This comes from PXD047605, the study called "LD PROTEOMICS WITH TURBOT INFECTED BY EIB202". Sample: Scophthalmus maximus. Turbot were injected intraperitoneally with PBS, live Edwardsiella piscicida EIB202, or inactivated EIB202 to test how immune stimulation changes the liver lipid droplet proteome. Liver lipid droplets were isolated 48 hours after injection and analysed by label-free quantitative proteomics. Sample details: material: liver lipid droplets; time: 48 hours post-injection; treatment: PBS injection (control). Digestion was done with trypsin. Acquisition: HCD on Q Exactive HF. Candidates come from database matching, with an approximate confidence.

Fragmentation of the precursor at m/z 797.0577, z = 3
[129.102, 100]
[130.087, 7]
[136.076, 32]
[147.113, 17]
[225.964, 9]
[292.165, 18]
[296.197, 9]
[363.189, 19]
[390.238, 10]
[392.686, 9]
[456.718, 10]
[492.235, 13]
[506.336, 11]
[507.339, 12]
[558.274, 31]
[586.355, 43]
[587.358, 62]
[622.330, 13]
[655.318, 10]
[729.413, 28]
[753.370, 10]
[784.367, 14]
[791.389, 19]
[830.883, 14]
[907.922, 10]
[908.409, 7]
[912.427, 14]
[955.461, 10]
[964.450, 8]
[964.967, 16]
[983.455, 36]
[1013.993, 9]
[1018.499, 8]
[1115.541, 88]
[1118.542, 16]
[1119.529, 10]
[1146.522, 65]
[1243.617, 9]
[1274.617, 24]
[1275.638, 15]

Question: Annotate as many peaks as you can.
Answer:
y(1)+ +K 147.113
y(3)+ +SE 363.189
y(7)+ 729.413
y(9)+ +C(+57.02)E 1018.499
y(10)+ +P 1115.541
y(10)++ 558.274
y(11)+ +K 1243.617
y(11)++ 622.330
b(5)+ 655.318
b(6)+ +E 784.367
b(6)++ 392.686
b(7)+ +Q 912.427
b(7)++ 456.718
b(8)+ +A 983.455
b(8)++ 492.235
b(9)+ +Y 1146.522
b(10)+ +K 1274.617
b(13)++ +PC(+57.02)E 830.883
b(15)++ +PG 907.922
b(16)++ +L 964.450
b(17)++ +V 1013.993
y(1)-H2O+ 129.102
y(1)-NH3+ 130.087
b(16)-H2O++ 955.461
prec-NH3+++ 791.389
YK internal 292.165
imm(Y) 136.076

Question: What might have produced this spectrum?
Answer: RFTSYEQAYKPC(+57.02)EPGLVSEK (prob. 0.99)

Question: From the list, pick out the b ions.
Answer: b5, b6, b7, b8, b9, b10, b13, b15, b16 and b17.

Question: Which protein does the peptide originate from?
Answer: Spectrin beta chain (F2P81_008765, A0A6A4T577), residues 654 to 673; the same sequence is also encoded elsewhere (other genes: 2).

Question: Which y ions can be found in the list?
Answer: y1, y3, y7, y9, y10 and y11.